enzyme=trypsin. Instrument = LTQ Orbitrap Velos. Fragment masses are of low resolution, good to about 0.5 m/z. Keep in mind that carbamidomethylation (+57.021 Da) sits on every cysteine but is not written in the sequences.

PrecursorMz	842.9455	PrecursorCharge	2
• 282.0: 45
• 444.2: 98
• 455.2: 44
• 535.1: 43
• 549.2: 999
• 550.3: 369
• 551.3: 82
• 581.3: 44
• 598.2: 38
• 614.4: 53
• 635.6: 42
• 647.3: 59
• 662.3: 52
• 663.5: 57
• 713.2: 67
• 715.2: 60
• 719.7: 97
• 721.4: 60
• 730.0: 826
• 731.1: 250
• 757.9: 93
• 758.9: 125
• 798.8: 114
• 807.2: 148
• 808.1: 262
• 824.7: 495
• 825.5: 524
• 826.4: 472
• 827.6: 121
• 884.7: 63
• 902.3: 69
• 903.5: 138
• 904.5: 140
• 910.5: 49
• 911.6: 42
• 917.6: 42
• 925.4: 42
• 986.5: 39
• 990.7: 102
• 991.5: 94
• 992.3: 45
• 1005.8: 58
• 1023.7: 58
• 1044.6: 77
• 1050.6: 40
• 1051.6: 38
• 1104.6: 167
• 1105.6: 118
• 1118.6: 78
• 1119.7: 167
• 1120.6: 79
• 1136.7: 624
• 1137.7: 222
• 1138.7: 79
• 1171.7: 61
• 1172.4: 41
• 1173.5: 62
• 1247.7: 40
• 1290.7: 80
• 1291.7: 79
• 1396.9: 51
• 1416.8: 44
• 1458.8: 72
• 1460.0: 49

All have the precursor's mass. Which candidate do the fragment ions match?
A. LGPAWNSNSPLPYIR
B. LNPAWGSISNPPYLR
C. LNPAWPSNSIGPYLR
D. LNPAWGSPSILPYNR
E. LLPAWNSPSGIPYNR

Answer: E
The b and y ions that match come to 4 for A, 1 for B, 1 for C, 6 for D and 13 for E.

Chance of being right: 99%
Assigned peaks: 549.2 = y4, 550.3 = y4+i, 581.3 = b5, 662.3 = y5, 719.7 = y6, 730.0 = y13^2, 903.5 = y8, 990.7 = y9, 1023.7 = b10, 1104.6 = y10, 1105.6 = y10+i, 1118.6 = b11-H2O, 1119.7 = b11-NH3, 1120.6 = b11-NH3+i, 1136.7 = b11, 1137.7 = b11+i, 1290.7 = y11, 1291.7 = y11+i, 1396.9 = b13, 1458.8 = y13, 1460.0 = y13+i